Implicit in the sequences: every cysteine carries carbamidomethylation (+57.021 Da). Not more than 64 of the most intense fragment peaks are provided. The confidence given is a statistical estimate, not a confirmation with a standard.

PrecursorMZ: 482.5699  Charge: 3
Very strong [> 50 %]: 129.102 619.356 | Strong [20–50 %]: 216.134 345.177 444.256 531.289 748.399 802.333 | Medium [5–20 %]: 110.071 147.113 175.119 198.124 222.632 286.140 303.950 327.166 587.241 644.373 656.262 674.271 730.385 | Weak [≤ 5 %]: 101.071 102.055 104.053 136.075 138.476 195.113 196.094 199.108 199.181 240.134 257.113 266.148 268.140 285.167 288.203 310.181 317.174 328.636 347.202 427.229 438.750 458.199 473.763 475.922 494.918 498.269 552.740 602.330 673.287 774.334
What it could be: {"ARN(deam)DESQLSPATR": "highly likely, 95%"}
Modifications: deamidation on N3
Chemical formula: C57H96N20O24
Monoisotopic mass: 1444.6906 Da
Error: -1.9 ppm
Bonds covered: 8 of 12
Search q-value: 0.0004
Protein match: Plectin (Plec, Q9QXS1)
Residues: 720-732
Peaks accounted for: 175.119 = y1 | 347.202 = y3 | 444.256 = y4 | 222.632 = y4^2 | 531.289 = y5 | 266.148 = y5^2 | 644.373 = y6 | 458.199 = b4 | 587.241 = b5 | 674.271 = b6 | 802.333 = b7 | 427.229 = y4-17 | 656.262 = b6-18 | 328.636 = b6-18^2 | 774.334 = a7 | 101.071 = imm(Q) | 102.055 = imm(E)

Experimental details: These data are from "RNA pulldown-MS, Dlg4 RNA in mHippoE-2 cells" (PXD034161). Source organism: Mus musculus. Conditions of this sample: strain: mHippoE-2; material: hippocampal cell line lysate; extract: RNA pulldown, streptavidin-agarose, biotin elution. Protein cleavage by trypsin. Data acquired on Q Exactive HF.